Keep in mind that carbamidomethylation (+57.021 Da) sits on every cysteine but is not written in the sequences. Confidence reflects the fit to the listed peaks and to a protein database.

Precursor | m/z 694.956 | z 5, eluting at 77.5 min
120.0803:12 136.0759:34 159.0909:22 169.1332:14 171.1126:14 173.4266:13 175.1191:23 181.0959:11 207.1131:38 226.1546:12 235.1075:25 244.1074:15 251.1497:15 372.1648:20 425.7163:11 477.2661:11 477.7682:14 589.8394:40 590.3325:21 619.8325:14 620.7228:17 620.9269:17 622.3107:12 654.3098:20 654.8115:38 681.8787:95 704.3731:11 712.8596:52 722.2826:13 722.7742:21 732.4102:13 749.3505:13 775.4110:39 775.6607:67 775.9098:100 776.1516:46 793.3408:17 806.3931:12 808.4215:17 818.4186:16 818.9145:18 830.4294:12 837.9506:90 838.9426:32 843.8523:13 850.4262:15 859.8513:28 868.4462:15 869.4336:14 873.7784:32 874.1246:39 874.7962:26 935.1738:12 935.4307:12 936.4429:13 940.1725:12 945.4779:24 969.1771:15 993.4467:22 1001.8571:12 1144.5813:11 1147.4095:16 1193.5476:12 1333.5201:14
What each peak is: 681.8787 y12^2 | 837.9506 y15^2 | 589.8394 y10^2 | 873.7784 y24^3 | 175.1191 y1 | 159.0909 W immonium | 372.1648 b3 | 808.4215 y22^3 | 244.1074 b2 | 477.7682 y8^2 13C | 732.4102 y13^2 | 477.2661 y8^2 | 1144.5813 b11
Sequences that fit:
#1 WGQPPSPTPVPRPPDADPNTPSPKPLEGRPER isolated at M+1 (20%)
#2 WGQPPSPTPVPR[Deamidated]PPDADPNTPSPKPLEGRPER (5%)
#3 WGQPPSPTPVPRPPDADPN[Deamidated]TPSPKPLEGRPER (5%)
Neutral mass: 3469.744 Da (M+1 peak)

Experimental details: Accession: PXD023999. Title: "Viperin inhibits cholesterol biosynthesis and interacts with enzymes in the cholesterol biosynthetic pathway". This sample is of Homo sapiens origin. Experimental condition: strain: HEK293T; material: cells; genotype: 3x-FLAG empty vector; treatment: anti-FLAG pull-down; extract: anti-FLAG immunoprecipitation. Protein cleavage by trypsin. Mass spectrometer Orbitrap Fusion, fragmentation HCD.